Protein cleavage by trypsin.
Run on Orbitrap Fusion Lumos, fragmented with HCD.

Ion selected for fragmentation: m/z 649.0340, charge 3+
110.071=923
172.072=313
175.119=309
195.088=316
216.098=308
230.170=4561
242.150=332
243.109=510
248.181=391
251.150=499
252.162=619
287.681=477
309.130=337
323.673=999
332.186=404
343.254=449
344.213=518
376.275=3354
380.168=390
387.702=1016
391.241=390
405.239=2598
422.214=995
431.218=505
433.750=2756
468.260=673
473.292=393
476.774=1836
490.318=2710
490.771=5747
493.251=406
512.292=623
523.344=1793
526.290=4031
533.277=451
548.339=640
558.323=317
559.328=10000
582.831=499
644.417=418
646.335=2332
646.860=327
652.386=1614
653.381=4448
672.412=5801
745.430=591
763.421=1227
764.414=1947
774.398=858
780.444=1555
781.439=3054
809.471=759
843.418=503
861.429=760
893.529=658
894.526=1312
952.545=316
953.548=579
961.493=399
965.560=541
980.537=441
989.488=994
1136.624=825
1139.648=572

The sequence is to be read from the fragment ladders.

Given a precursor m/z of 649.0340 and a charge of 3+, the neutral mass equals 1944.080 Da.

Here is the y series, read from the C-terminus and starting from water plus a proton (19.018):
y1 376.275: +357.257 = K(+229.16)
y2 490.318: +114.043 = N
y3 653.381: +163.063 = Y
y4 781.439: +128.058 = Q
y5 894.526: +113.087 = L/I
y6 965.560: +71.034 = A
y8 1136.624: +171.064 = a gap, perhaps G + N
Step from the last y ion to MH+: 808.46 = an unassigned stretch

The b ladder begins at 1.007 (a proton) and is read from the N-terminus:
b1 343.254: +342.247 = L/I with the terminal +229.16
b3 559.328: +216.074 = a gap, perhaps D + T, or E + S
b4 672.412: +113.084 = L/I
b5 809.471: +137.059 = H
b7 980.537: +171.066 = a gap, perhaps G + N

Reading, N- to C-terminus: [+229.1629]-L[gap 216.074]LH[gap 171.066]ALQYNK[+229.1629] (unresolved stretches are given as masses). Any L could be I.

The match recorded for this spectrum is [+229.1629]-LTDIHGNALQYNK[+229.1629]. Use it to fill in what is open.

216.074: TD, 216.075 by calculation
171.066: GN, 171.064 by calculation
Whole peptide: calculated 1944.083 Da, measured 1944.080.

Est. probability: 0.99
Assignments: immonium H 110.071; int GN 172.072; int HG 195.088; cleaved tag 230.170; int LQ 242.150; int GNA 243.109; int IH 251.150; int HGN 309.130; b1 343.254; y1 376.275; int HGNA 380.168; b5²⁺ 405.239; int IHGN 422.214; b6²⁺ 433.750; y2-NH3 473.292; y2 490.318; b7²⁺ 490.771; b8²⁺ 526.290; b3 559.328; b9²⁺ 582.831; a4 644.417; b10²⁺ 646.860; y3 653.381; b4 672.412; y4-NH3 764.414; y4 781.439; b5 809.471; y5 894.526; a7 952.545; y6 965.560; b7 980.537; y8 1136.624